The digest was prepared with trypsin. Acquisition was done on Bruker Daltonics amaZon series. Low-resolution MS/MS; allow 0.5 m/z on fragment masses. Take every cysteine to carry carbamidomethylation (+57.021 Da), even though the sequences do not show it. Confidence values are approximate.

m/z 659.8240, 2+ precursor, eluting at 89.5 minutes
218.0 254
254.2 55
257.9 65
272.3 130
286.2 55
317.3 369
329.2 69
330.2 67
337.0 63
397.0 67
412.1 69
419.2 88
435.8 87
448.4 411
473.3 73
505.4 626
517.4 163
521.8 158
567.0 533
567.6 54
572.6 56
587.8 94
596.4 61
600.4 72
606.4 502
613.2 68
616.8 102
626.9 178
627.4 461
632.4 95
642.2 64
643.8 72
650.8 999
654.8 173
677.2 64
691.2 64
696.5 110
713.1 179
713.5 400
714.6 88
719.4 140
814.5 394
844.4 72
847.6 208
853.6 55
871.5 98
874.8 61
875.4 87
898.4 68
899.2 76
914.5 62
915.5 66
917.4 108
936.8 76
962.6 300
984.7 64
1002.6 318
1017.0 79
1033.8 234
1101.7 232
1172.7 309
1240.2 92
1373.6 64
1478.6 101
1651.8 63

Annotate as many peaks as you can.
317.3 (y3 +VAK), 448.4 (y4 +M), 505.4 (y5 +G), 606.4 (y6 +T), 719.4 (y7 +I), 847.6 (y8 +Q), 962.6 (y9 +D), 1033.8 (y10 +A), 517.4 (y10^2+), 567.0 (y11^2+ +V), 286.2 (b3 +GEV), 600.4 (b6 +ADQ), 713.5 (b7 +I), 814.5 (b8 +T), 871.5 (b9 +G), 1002.6 (b10 +M), 1101.7 (b11 +V), 1172.7 (b12 +A), 696.5 (b7-NH3), 853.6 (b9-H2O), 329.2 (a4), 650.8 (p-H2O^2+), 714.6 (b7 M+1)

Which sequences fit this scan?
GEVADQITGMVAK
Probability correct: 0.99
Other possibilities: none

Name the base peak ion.
That peak, m/z 650.8, is p-H2O^2+: the whole peptide after loss of water.